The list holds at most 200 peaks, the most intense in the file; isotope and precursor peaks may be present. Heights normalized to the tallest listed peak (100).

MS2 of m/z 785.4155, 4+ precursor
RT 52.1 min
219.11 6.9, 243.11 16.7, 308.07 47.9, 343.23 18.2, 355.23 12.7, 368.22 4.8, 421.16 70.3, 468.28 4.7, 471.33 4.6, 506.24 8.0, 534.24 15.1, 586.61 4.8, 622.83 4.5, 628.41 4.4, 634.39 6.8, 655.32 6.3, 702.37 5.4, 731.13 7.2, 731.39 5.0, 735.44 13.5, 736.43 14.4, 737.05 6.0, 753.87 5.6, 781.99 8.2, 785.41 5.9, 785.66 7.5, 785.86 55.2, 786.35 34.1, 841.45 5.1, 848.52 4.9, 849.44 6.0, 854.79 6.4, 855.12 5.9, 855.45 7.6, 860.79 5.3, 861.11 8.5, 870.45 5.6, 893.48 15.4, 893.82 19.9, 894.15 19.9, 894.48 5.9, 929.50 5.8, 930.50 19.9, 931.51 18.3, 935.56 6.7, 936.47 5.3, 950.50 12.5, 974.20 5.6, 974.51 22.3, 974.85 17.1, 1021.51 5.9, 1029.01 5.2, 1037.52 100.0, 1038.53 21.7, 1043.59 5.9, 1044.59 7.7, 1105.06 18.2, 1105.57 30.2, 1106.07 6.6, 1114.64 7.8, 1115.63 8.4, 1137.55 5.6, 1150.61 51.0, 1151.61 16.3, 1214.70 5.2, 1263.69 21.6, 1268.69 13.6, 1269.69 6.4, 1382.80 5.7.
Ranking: {"AFNQVEIKPEMIGHYLGEFSLTYKPVK": 0.90}
Mods: none | Molecular formula: C147H224N34O40S | Explained intensity: 28% | Bond coverage: 13 of 26 | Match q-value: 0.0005 | Organism: Nezara viridula | Residues whose order the peaks leave open: A1-F2, V5-K8, P9-G13, H14-L16, G17-E18, P25-K27
Fragment matches: [(343.23, "y3"), (471.33, "y4"), (634.39, "y5"), (735.44, "y6"), (368.22, "y6++"), (848.52, "y7"), (935.56, "y8"), (468.28, "y8++"), (1268.69, "y11"), (841.45, "y14++"), (1105.06, "y19++"), (737.05, "y19+++"), (893.48, "y23+++"), (702.37, "y24++++"), (974.20, "y25+++"), (219.11, "b2"), (930.50, "b8"), (1029.01, "b18++"), (1137.55, "b20-NH3++"), (785.41, "precursor++++"), (785.66, "precursor++++ iso1"), (893.82, "y23+++ iso1"), (894.15, "y23+++ iso2"), (894.48, "y23+++ iso3"), (1105.57, "y19++ iso1"), (1106.07, "y19++ iso2"), (1269.69, "y11 iso1")]

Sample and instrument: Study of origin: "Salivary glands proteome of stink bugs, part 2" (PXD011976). Sample: Nezara viridula. Sample conditions: material: salivary glands; sex and stage: mature female; extract: soluble protein extract, trypsin digest. Cleaved with trypsin. The instrument used was Q Exactive Plus.